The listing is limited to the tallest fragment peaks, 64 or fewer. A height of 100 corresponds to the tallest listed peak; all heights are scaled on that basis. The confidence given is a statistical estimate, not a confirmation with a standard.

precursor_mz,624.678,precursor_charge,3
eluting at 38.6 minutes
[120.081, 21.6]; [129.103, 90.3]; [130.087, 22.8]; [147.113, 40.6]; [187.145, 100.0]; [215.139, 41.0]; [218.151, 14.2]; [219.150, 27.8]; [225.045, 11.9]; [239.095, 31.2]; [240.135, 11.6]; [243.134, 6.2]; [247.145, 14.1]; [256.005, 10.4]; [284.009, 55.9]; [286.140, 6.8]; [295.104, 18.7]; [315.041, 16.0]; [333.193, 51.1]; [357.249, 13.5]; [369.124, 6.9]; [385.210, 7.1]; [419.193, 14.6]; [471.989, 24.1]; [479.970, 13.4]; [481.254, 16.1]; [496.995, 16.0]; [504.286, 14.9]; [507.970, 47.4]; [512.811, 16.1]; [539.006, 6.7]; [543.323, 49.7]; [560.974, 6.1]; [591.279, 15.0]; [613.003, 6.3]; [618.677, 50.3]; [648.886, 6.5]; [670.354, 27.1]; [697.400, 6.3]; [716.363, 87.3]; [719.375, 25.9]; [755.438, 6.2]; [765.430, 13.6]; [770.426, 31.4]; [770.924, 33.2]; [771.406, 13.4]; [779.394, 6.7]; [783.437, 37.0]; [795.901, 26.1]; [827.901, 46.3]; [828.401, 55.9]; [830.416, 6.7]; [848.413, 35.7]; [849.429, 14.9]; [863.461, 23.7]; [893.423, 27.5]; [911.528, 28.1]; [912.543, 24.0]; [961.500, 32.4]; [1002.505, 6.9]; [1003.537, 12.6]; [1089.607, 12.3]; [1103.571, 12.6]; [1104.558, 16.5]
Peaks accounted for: y1 +K = 147.113; y2 +W = 333.193; y4 +EE = 591.279; y5 +K = 719.375; y6 +E = 848.413; y7 +I = 961.500; y7 2+ = 481.254; y13 3+ = 543.323; b6 = 670.354; b7 +L = 783.437; b8 +K = 911.528; b9 2+ +I = 512.811; b13 2+ = 770.426; b14 2+ +W = 863.461; y1-H2O = 129.103; y1-NH3 = 130.087; b7-H2O = 765.430; a7 = 755.438; parent-H2O 3+ = 618.677; b13 2+ isotope = 770.924
Leading candidate: EDGRVILKIEKEEWK, firm
Monoisotopic mass: 1871.0153 Da; Share of listed intensity explained: 41%; Bond coverage: 9 of 14; Residues whose order the peaks leave open: E1-D2, G3-I6

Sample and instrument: The sample originates from Homo sapiens. Digestion of the proteins employed trypsin. Frag. method: HCD.